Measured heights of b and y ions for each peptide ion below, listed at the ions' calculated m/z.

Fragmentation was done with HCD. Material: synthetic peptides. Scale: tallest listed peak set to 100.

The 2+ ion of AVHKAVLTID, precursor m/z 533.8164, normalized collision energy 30
134.045(13) = y1
171.113(13) = b2
247.129(73) = y2
308.172(22) = b3
348.177(10) = y3
360.232(11) = b7²⁺
410.756(62) = b8²⁺
436.267(13) = b4
448.764(36) = y8²⁺
467.298(29) = b9²⁺
498.298(4) = y9²⁺
507.304(18) = b5
606.372(31) = b6
719.456(39) = b7
759.461(14) = y7
820.504(100) = b8
896.520(16) = y8
933.588(4) = b9

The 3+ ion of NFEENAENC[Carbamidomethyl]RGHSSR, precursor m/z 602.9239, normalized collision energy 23
262.119(19) = b2
391.161(7) = b3
487.223(3) = y8²⁺
520.204(2) = b4
551.744(5) = y9²⁺
587.263(7) = y10²⁺
644.284(18) = y11²⁺
708.805(39) = y12²⁺
773.327(100) = y13²⁺
846.861(4) = y14²⁺

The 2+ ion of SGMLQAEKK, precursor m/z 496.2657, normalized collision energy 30
145.061(15) = b2
147.113(28) = y1
275.208(46) = y2
276.101(67) = b3
358.719(18) = y6²⁺
389.185(14) = b4
404.250(11) = y3
424.239(35) = y7²⁺
452.750(36) = y8²⁺
475.287(46) = y4
517.244(5) = b5
588.281(5) = b6
603.346(72) = y5
716.430(100) = y6
717.324(4) = b7
845.419(1) = b8
847.471(20) = y7
904.492(8) = y8

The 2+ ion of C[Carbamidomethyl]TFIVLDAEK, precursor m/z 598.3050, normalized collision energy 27
147.113(7) = y1
262.086(39) = b2
276.155(3) = y2
347.193(9) = y3
409.154(25) = b3
462.219(12) = y4
522.238(11) = b4
575.304(52) = y5
621.307(4) = b5
674.372(100) = y6
787.456(45) = y7
934.524(79) = y8
1035.572(11) = y9

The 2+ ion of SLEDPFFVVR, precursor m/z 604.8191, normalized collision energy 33
175.119(7) = y1
201.123(46) = b2
274.187(7) = y2
330.166(6) = b3
373.256(8) = y3
382.726(19) = y6²⁺
440.240(2) = y7²⁺
445.193(5) = b4
520.324(12) = y4
667.393(9) = y5
764.445(100) = y6
879.472(25) = y7
1008.515(34) = y8

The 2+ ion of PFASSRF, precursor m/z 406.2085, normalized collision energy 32
166.086(4) = y1
245.128(13) = b2
409.219(3) = y3
496.251(14) = y4
567.289(100) = y5
714.357(92) = y6

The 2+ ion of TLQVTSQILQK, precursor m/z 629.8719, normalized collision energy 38
147.113(34) = y1
215.139(87) = b2
275.171(52) = y2
315.203(3) = y5²⁺
343.198(68) = b3
388.255(100) = y3
442.266(19) = b4
501.340(45) = y4
543.314(24) = b5
629.398(18) = y5
716.430(44) = y6
817.478(76) = y7
916.546(39) = y8
1044.605(14) = y9

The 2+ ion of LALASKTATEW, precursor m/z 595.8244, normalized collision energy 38
185.128(100) = b2
205.097(38) = y1
298.213(21) = b3
334.140(4) = y2
369.250(3) = b4
435.187(2) = y3
456.282(2) = b5
607.272(2) = y5
685.424(3) = b7
735.367(6) = y6
756.461(1) = b8
822.399(12) = y7
893.436(12) = y8
1006.520(4) = y9
1077.557(2) = y10

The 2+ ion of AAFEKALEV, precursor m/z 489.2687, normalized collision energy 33
118.086(100) = y1
143.081(80) = b2
247.129(12) = y2
290.150(17) = b3
418.232(7) = y7²⁺
419.193(17) = b4
431.250(3) = y4
547.287(27) = b5
559.345(52) = y5
618.325(54) = b6
688.388(52) = y6
731.409(28) = b7
835.456(44) = y7
860.451(13) = b8
906.493(6) = y8

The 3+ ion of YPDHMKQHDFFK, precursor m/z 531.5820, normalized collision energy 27
147.113(10) = y1
261.123(5) = b2
294.181(4) = y2
347.171(4) = y5²⁺
376.150(5) = b3
386.676(1) = b6²⁺
411.201(2) = y6²⁺
441.250(11) = y3
450.705(2) = b7²⁺
475.248(3) = y7²⁺
513.209(2) = b4
519.235(5) = b8²⁺
540.768(7) = y8²⁺
556.277(7) = y4
576.748(8) = b9²⁺
609.298(30) = y9²⁺
644.250(2) = b5
650.282(8) = b10²⁺
666.811(33) = y10²⁺
693.336(10) = y5
715.338(100) = y11²⁺
723.817(15) = b11²⁺
772.345(3) = b6
821.394(4) = y6
949.489(3) = y7
1080.530(2) = y8

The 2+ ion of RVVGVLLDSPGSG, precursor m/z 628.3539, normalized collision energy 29
163.071(9) = y2
220.093(3) = y3
256.177(3) = b2
312.713(2) = b6²⁺
317.146(100) = y4
355.245(5) = b3
369.255(4) = b7²⁺
404.178(17) = y5
412.267(1) = b4
426.769(3) = b8²⁺
470.285(4) = b9²⁺
511.335(22) = b5
519.205(2) = y6
547.322(4) = b11²⁺
590.838(1) = b12²⁺
624.419(21) = b6
632.289(2) = y7
737.503(19) = b7
745.373(3) = y8
852.530(38) = b8
939.562(71) = b9
1093.636(6) = b11

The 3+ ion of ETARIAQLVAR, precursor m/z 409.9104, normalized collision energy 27
173.116(4) = y3²⁺
175.119(31) = y1
246.156(44) = y2
345.224(100) = y3
458.309(100) = y4
463.798(7) = y8²⁺
491.788(7) = b9²⁺
499.317(53) = y9²⁺
549.841(29) = y10²⁺
571.320(4) = b5
586.367(58) = y5
642.357(11) = b6
657.404(11) = y6
770.416(11) = b7